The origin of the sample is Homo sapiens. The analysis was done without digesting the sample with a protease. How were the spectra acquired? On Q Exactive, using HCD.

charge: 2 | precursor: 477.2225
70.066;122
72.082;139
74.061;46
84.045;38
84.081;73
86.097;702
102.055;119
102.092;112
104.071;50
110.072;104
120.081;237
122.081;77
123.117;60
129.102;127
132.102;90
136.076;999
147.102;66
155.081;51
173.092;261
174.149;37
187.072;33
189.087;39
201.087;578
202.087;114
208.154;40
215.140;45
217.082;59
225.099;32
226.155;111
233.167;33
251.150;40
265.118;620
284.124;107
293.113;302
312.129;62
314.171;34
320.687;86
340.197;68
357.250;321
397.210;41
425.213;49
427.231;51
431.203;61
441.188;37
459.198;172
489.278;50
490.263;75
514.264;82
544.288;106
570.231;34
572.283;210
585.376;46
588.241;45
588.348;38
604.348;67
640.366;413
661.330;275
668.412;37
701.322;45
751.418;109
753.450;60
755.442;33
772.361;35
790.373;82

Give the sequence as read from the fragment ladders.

Taking the precursor at m/z 477.2225 with its charge of 2+, we get a neutral mass of 952.430 Da.

Beginning at water plus a proton (19.018), read the y ions from the C-terminus:
y(n) 340.197: +321.179 = a gap (residues unknown)
y(n) 427.231: +87.034 = S
y(n) 514.264: +87.033 = S
y(n) 661.330: +147.066 = F
y(n) 790.373: +129.043 = E
From the last y ion up to MH+: 163.06 = Y

Together the steps give YEFSS[321.179 Da], with each open stretch written as its mass.

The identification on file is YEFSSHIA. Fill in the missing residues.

The gap of 321.179 is HIA, calculated 321.180.
Whole peptide: calculated 952.429 Da, measured 952.430.

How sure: 99%
Explained peaks: [(84.05, "imm E-H2O"), (86.10, "imm L/I"), (102.06, "imm E"), (110.07, "imm H"), (120.08, "imm F"), (136.08, "imm Y"), (225.10, "internal-SH"), (251.15, "internal-HI"), (265.12, "a2"), (293.11, "b2"), (312.13, "internal-SSH"), (340.20, "y3"), (425.21, "internal-SSHI"), (427.23, "y4"), (459.20, "internal-FSSH"), (514.26, "y5"), (661.33, "y6"), (772.36, "y7-H2O"), (790.37, "y7")]
Likely interfering peptide: AEIPADPKL, 2+, precursor 477.27. Ions: y1 132.10, b2 201.09, b3 314.17, y3 357.25, y6 640.37, y7 753.45